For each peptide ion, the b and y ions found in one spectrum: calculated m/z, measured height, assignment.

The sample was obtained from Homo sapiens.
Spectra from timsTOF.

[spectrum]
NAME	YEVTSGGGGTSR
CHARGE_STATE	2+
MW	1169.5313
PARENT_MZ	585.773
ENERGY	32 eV
peak_mz	height	annotation
678.317	100	y8
779.364	91	y9
591.284	84	y7
293.113	76	b2
534.263	32	y6
477.242	22	y5
420.220	20	y4
493.229	16	b4
1007.475	15	y11
392.182	13	b3
694.304	13	b7
878.433	9	y10

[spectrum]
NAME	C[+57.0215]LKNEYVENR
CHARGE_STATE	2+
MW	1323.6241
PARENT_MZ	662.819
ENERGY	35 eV
peak_mz	height	annotation
923.422	100	y7
1036.477	50	b8
418.204	48	y3
809.379	36	y6
289.162	33	y2
680.336	32	y5
517.273	29	y4
1150.520	27	b9
1051.517	25	y8
402.217	24	b3
907.434	22	b7
808.366	13	b6

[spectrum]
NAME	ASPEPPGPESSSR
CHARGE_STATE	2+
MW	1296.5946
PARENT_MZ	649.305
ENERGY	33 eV
peak_mz	height	annotation
385.172	100	b4
436.215	89	y4
482.225	84	b5
719.332	60	y7
816.385	50	y8
913.437	38	y9

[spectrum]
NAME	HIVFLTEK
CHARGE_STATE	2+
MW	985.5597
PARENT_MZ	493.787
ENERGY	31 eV
peak_mz	height	annotation
711.419	100	b6
736.424	98	y6
490.287	91	y4
350.219	83	b3
251.150	79	b2
637.356	67	y5
377.203	63	y3
497.287	55	b4
610.371	51	b5
840.461	51	b7
849.508	44	y7

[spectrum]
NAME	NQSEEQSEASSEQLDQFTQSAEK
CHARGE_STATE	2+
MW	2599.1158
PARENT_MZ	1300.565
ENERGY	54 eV
peak_mz	height	annotation
276.155	100	y2
459.183	74	b4
562.283	69	y5
1547.646	68	b14
810.399	50	y7
716.285	49	b6
1053.485	49	y9
588.226	48	b5
1668.771	48	y15
1090.428	43	b10
1003.396	37	b9
347.193	35	y3
932.359	31	b8
1306.503	30	b12
434.225	29	y4
663.331	27	y6
1166.569	10	y10

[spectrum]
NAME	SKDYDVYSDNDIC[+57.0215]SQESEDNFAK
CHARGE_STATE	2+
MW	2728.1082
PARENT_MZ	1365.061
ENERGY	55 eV
peak_mz	height	annotation
609.251	100	b5
479.261	89	y4
594.288	76	y5
958.415	74	b8
871.383	35	b7

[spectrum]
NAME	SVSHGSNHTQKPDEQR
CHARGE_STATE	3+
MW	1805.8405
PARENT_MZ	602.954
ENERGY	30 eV
peak_mz	height	annotation
386.701	100	y6++
900.453	100	y7
468.220	82	b5
752.842	81	b14++
432.220	80	y3
454.204	78	b9++
816.872	77	b15++
810.877	68	y14++
767.361	65	y13++
806.354	65	b8
907.402	62	b9
411.199	60	b4
644.300	57	y5
670.321	54	y11++
688.321	54	b13++
698.832	50	y12++
582.281	47	b11++
303.178	39	y2
772.395	24	y6

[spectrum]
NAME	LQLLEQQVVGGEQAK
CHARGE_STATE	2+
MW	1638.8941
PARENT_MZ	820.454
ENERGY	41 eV
peak_mz	height	annotation
242.150	100	b2
355.234	64	b3
589.294	48	y6
1043.548	31	y10
915.489	31	y9
787.431	26	y8
1172.591	23	y11
1285.675	19	y12
952.546	15	b8
688.362	5	y7